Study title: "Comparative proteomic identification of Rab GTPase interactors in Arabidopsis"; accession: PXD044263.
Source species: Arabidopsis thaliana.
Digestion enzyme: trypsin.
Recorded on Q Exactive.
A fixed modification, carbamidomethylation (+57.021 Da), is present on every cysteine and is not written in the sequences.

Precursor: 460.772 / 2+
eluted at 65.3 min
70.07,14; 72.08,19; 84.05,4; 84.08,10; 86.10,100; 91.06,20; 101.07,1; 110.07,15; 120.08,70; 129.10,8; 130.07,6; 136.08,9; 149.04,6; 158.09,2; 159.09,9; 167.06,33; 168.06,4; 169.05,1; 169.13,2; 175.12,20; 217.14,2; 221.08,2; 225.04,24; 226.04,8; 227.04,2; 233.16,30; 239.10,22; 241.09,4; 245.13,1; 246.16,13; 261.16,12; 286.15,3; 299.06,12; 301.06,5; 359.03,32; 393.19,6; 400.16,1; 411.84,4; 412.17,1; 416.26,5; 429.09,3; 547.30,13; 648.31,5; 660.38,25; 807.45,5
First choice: LFLMLQR [99%]
PTMs: none
Chemical formula: C43H73N11O9S
Matched intensity: 49%
Neutral mass: 919.529 Da
Marked peaks: 86.10 immonium L/I, 120.08 immonium F, 233.16 a2, 660.38 y5, 175.12 y1, 547.30 y4, 261.16 b2, 807.45 y6, 416.26 y3, 84.05 immonium Q-NH3, 286.15 y2-NH3, 158.09 y1-NH3, 217.14 internal LM-CO, 245.13 internal LM, 101.07 immonium Q